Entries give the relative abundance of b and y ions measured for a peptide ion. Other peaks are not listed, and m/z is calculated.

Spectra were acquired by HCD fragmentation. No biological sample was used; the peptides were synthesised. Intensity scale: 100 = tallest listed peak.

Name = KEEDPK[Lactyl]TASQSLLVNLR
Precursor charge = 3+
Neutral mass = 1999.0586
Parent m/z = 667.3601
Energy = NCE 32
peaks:
175.119 <24> y1 | 258.145 <2> b2 | 307.703 <9> y5^2+ | 387.187 <9> b3 |
402.246 <33> y3 | 450.719 <8> b7^2+ | 486.238 <25> b8^2+ | 501.314 <100> y4 |
502.214 <46> b4 | 515.306 <8> y9^2+ | 529.754 <11> b9^2+ | 593.783 <8> b10^2+ |
614.398 <78> y5 | 637.299 <2> b11^2+ | 693.841 <7> b12^2+ | 701.407 <3> y12^2+ |
727.482 <29> y6 | 799.383 <43> b6 | 807.446 <9> y14^2+ | 814.515 <70> y7 |
900.431 <20> b7 | 942.573 <26> y8 | 971.468 <3> b8 | 1029.605 <19> y9 |
1058.500 <11> b9 | 1186.559 <4> b10 | 1201.690 <1> y11
END

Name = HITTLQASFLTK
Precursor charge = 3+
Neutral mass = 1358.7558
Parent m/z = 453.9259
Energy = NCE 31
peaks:
147.113 <48> y1 | 248.160 <71> y2 | 251.150 <90> b2 | 254.660 <1> y4^2+ |
283.668 <2> b5^2+ | 298.176 <3> y5^2+ | 333.695 <1> y6^2+ | 347.698 <11> b6^2+ |
352.198 <12> b3 | 361.245 <33> y3 | 383.216 <6> b7^2+ | 453.246 <100> b4 |
500.267 <2> b9^2+ | 508.313 <26> y4 | 566.330 <45> b5 | 595.345 <50> y5 |
607.332 <1> b11^2+ | 666.382 <91> y6 | 765.425 <6> b7 | 794.441 <45> y7 |
907.525 <1> y8
END

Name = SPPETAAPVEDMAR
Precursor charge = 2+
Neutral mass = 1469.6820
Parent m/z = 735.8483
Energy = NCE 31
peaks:
175.119 <42> y1 | 185.092 <66> b2 | 246.156 <1> y2 | 282.145 <11> b3 |
377.197 <20> y3 | 409.197 <3> y7^2+ | 411.187 <8> b4 | 444.716 <3> y8^2+ |
480.234 <1> y9^2+ | 492.223 <5> y4 | 512.235 <4> b5 | 583.272 <13> b6 |
643.806 <10> y12^2+ | 654.309 <19> b7 | 692.332 <61> y13^2+ | 720.334 <3> y6 |
817.387 <82> y7 | 888.424 <35> y8 | 959.461 <25> y9 | 1060.509 <30> y10 |
1094.500 <2> b11 | 1189.552 <11> y11 | 1286.604 <100> y12
END